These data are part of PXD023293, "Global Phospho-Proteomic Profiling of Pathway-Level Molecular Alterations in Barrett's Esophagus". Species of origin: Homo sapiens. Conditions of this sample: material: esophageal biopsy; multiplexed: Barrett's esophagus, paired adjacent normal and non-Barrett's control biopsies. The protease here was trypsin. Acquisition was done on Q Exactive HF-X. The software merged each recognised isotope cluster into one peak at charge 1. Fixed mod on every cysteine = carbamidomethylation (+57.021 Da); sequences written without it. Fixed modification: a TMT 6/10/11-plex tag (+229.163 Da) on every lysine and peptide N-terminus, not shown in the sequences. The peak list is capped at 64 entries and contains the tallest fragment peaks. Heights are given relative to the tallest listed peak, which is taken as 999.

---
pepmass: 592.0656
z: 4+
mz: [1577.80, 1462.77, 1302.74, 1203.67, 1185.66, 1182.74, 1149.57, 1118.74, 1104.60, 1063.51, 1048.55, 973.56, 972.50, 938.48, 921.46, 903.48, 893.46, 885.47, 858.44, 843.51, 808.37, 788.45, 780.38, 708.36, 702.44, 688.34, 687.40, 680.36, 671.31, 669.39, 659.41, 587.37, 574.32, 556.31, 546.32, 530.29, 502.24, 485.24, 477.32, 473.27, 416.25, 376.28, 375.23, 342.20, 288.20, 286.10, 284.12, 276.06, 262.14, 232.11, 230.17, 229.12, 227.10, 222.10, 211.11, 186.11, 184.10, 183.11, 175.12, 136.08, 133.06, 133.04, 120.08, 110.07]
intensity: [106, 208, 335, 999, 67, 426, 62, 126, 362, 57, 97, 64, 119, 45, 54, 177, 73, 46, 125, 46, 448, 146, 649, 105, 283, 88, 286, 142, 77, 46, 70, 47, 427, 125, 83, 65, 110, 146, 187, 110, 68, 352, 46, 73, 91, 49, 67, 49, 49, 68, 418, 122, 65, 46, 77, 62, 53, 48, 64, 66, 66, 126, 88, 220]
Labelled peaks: C(cam) immonium (133.04), cleaved tag (230.17), int(DC) (276.06), y1 (376.28), b1 (416.25), b2 (473.27), y2 (477.32), int(VMRD) (502.24), a3 (546.32), b3-H2O (556.31), b3 (574.32), y3-H2O (587.37), a4 (659.41), b4-H2O (669.39), b4 (687.40), y4 (702.44), b5 (788.45), b6-H2O (885.47), b6 (903.48), y14-NH3++ (938.48), y6 (973.56), b7 (1063.51), y7 (1104.60), y8-H2O (1185.66), y8 (1203.67), y9 (1302.74), y10 (1462.77), y11 (1577.80)
Hits:
1) WGTLTDCVVMRDPQTK 99%
PTMs: only the fixed ones | Molecular formula: C97[13C]8H171N25[15N]2O30S2 | Precursor mass error: -0.1 ppm | Intensity explained: 56% | Source protein: Heterogeneous nuclear ribonucleoprotein A3 (HNRNPA3, P51991) | Precursor neutral mass: 2364.233 Da